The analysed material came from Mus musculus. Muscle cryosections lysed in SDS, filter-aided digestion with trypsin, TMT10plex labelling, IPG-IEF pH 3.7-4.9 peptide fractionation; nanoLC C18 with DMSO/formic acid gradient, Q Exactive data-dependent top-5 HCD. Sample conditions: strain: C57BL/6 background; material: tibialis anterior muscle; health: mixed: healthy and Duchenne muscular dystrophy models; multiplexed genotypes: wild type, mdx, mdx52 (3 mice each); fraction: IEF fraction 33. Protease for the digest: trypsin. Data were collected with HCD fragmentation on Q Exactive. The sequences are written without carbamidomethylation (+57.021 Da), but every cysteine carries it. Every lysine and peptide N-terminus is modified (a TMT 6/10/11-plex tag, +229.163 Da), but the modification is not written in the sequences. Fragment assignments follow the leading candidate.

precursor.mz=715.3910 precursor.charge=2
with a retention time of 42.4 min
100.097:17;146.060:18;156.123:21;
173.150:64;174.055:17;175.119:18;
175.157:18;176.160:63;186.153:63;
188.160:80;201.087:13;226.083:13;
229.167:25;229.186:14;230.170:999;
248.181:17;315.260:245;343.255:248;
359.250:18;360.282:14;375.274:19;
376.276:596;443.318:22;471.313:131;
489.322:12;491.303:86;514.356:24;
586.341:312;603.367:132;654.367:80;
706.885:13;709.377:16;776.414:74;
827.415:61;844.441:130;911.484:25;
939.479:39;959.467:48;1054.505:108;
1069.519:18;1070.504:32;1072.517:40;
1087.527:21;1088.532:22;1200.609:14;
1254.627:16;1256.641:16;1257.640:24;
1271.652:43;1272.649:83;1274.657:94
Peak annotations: whole tag at 230.17, a1 at 315.26, b1 at 343.26, y1-NH3 at 359.25, y1 at 376.28, a2 at 443.32, b2 at 471.31, y2 at 491.30, b3 at 586.34, precursor-NH3^2+ at 706.89, y5-NH3 at 827.42, y5 at 844.44, a6 at 911.48, b6 at 939.48, y6 at 959.47, b7 at 1054.51, y7-H2O at 1069.52, y7-NH3 at 1070.50, y7 at 1087.53, y7 13C at 1088.53
Suggested sequence: LQDEHSDK (moderate, 70%)